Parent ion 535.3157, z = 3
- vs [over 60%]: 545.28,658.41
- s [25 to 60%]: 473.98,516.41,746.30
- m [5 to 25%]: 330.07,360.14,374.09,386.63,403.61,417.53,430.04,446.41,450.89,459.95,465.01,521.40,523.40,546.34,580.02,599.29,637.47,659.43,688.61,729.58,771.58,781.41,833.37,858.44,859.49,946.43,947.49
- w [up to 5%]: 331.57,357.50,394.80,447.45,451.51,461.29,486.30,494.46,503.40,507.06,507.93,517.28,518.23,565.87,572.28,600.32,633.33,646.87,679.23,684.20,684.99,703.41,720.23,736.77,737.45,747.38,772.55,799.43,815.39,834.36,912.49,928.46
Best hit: IDKELFSLLVDLAK
Assignment confidence: secure, 99%
Modified residues: none
Formula: C75H126N16O22
Monoisotopic mass: 1602.9233 Da
Backbone bonds with an ion: 7 of 13
Residues whose order the peaks leave open: I1-D2, K3-E4, V10-K14
Ion assignments:
545.28	y5
658.41	y6
746.30	b6 or y13^2
473.98	b8^2
521.40	b9-H2O^2
659.43	y6 13C
546.34	y5 13C
946.43	b8
688.61	y12^2
833.37	b7
771.58	y7
386.63	y7^2
858.44	y8
430.04	y8^2
599.29	b5
947.49	b8 13C
417.53	b7^2
859.49	y8 13C
772.55	y7 13C
834.36	b7 13C
503.40	y9^2
928.46	b8-H2O
600.32	b5 13C
486.30	b4
815.39	b7-H2O

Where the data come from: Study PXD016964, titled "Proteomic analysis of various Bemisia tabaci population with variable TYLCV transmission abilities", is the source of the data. The sample analysed here came from Bemisia tabaci. Experimental condition: material: whole adult insects; medium: cotton seedlings. Peptides were produced with trypsin as the protease. Data were collected on LTQ Orbitrap Velos. MS2 resolution: low (0.5 m/z tolerance).